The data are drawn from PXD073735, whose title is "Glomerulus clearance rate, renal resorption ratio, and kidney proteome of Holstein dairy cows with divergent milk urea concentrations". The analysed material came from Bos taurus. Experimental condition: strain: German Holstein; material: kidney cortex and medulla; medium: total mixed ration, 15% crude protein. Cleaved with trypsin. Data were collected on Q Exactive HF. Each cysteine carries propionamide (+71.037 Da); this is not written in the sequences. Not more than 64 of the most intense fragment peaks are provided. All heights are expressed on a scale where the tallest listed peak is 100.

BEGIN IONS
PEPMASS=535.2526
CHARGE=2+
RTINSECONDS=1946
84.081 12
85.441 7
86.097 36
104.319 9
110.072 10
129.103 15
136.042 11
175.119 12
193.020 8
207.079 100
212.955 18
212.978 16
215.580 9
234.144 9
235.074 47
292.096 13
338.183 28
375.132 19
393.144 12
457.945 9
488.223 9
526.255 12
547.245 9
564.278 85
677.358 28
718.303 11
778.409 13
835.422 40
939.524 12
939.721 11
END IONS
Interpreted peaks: {"y1+ +R": 175.119, "y2+ +Y": 338.183, "y4+ +PE": 564.278, "y5+ +L": 677.358, "y6+ +T": 778.409, "b2+ +M[+31.9898]A": 235.074, "b3+ +G": 292.096, "b4+ +T": 393.144, "b4-H2O+": 375.132, "a1+": 136.042, "a2+": 207.079, "L/I immonium": 86.097}
Ranking:
1. M[+31.9898]AGTLPEYR (0.90)
Modified residues: dioxidation on M1
Mass error: -0.3 ppm
Share of listed intensity explained: 64%
Bonds covered: 6 of 8
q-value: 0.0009
Observed mass: 1068.491 Da